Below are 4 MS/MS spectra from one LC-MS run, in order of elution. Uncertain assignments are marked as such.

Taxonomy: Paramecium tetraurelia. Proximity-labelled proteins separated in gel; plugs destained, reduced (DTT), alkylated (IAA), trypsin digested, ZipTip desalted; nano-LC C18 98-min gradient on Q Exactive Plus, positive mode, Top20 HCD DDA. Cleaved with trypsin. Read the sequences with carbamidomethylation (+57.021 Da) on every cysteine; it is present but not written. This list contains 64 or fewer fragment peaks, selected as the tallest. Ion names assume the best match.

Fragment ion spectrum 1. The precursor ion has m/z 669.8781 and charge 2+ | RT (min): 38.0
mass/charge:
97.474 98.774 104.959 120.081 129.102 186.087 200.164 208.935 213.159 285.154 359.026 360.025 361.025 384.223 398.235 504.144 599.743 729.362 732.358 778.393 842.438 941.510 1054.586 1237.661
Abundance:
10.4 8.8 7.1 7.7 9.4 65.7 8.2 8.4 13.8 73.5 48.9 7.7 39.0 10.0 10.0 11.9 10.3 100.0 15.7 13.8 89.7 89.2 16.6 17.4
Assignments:
729.362	y7
842.438	y8
941.510	y9
1054.586	y10
186.087	b2
285.154	b3
398.235	b4
213.159	int. VI
Rank 1: GQVIVIGATNRPN
P(correct): 90%
Matched intensity: 66%
Backbone bonds with an ion: 5 of 12

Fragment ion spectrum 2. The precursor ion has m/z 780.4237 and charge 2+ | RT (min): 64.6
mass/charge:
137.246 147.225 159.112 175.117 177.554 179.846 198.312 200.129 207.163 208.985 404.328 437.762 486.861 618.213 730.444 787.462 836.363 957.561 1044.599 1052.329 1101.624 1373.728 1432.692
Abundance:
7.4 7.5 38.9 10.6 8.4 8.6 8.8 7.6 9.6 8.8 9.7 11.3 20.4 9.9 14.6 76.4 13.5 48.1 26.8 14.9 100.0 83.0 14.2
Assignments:
175.117	y1
730.444	y6
787.462	y7
957.561	y9
1044.599	y10
1101.624	y11
1373.728	y15
159.112	a2
Rank 1: SVGGGTGSGLGSLLLER
P(correct): 90%
Matched intensity: 71%
Backbone bonds with an ion: 7 of 16

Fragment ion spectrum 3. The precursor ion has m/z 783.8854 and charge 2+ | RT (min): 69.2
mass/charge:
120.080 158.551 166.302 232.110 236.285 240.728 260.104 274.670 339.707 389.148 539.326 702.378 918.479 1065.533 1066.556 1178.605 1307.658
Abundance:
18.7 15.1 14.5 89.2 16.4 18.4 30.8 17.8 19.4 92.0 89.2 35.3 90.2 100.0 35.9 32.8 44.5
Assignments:
539.326	y5
918.479	y8
1065.533	y9
1178.605	y10
1307.658	y11
260.104	b2
389.148	b3
232.110	a2
120.080	imm(F)
Rank 1: CVEIFSEYPPLGR
P(correct): 90%
Matched intensity: 77%
Backbone bonds with an ion: 5 of 12

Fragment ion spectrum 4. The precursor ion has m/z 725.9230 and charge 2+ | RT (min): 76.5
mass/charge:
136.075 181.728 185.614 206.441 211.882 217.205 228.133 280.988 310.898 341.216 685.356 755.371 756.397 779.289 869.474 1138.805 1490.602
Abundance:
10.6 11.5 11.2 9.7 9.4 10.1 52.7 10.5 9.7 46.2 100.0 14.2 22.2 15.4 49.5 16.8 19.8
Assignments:
685.356	y7
756.397	y8
869.474	y9
228.133	b2
341.216	b3
Rank 1: LNLLQLAPGGQ[+0.9840]LGR
P(correct): 80%